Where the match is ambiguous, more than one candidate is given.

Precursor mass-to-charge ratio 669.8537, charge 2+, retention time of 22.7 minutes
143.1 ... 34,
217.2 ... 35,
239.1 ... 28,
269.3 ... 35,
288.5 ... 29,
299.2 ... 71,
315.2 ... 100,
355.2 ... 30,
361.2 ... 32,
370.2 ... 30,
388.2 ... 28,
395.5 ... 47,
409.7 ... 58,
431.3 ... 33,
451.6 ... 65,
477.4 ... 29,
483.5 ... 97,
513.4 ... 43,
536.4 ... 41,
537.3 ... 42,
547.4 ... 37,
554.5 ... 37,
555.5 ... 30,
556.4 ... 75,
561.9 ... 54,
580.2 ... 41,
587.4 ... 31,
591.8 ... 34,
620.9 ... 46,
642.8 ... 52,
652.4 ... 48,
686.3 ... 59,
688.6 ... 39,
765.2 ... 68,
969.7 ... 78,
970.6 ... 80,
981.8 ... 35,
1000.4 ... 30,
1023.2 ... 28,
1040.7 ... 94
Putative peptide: VAQAADTQAPAPAK
ID confidence: strong, 90%
Other contenders: nothing close
Elemental formula: C57H95N17O20; Monoisotopic mass: 1337.6939 Da; Precursor error: -0.8 ppm; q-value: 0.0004; Protein: Histidine ammonia-lyase (hutH, Q9RZ06); Location: 496-509; Organism: Deinococcus radiodurans; Order not fixed by the main ion series: V1-Q3, A5-D6, T7-Q8, P10-A11, P12-K14
Labelled peaks: 143.1 = a2+ | 299.2 = b3+ | 315.2 = y3+ | 370.2 = b4+ | 483.5 = y5+ | 536.4 = y6-H2O+ | 554.5 = y6+ | 556.4 = b6+ | 969.7 = y10+ | 1040.7 = y11+

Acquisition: The sample was digested using trypsin. MS/MS fragmentation: HCD. Expect fragment mass errors of up to 0.5 m/z.